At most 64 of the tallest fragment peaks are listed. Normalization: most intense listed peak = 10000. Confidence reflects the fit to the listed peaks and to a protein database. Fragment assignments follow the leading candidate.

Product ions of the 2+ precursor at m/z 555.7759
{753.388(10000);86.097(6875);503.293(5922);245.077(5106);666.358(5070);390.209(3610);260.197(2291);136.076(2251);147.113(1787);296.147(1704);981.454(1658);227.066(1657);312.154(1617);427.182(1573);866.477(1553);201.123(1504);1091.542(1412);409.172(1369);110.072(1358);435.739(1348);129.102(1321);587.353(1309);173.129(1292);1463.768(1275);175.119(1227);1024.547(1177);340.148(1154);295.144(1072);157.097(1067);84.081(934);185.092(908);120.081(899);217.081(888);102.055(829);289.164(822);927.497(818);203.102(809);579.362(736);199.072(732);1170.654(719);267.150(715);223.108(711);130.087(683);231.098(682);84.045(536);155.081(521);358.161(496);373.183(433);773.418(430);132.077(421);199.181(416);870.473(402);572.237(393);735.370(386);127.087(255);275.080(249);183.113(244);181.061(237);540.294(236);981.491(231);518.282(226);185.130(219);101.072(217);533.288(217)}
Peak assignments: {"y1": 175.119, "y2": 289.164, "y3": 390.209, "y4": 503.293, "y5": 666.358, "y6": 753.388, "y7": 866.477, "y8": 981.491, "b2": 245.077, "b3": 358.161, "y3-17": 373.183, "b2-18": 227.066, "b3-18": 340.148, "b4-18": 427.182, "a1": 102.055, "a2": 217.081, "internal IS-28": 173.129, "internal IS-18": 183.113, "internal IS": 201.123, "immonium E-18": 84.045, "immonium L/I": 86.097, "immonium Y": 136.076}
Candidates: {"EDISYLTNR": "low, 50%", "EDISYITNR": "low, 50%"}

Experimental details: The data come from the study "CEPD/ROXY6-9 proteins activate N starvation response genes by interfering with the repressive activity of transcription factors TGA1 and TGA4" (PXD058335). Sample organism: Arabidopsis thaliana. The sample: strain: Col-0; material: root; treatment: biotin 150 µM, 1 h; extract: streptavidin pull-down of biotinylated proteins. The digest was prepared with trypsin. The instrument used was Q Exactive HF. Multiply charged fragments may be listed at their singly charged m/z, since the data were charge-deconvoluted.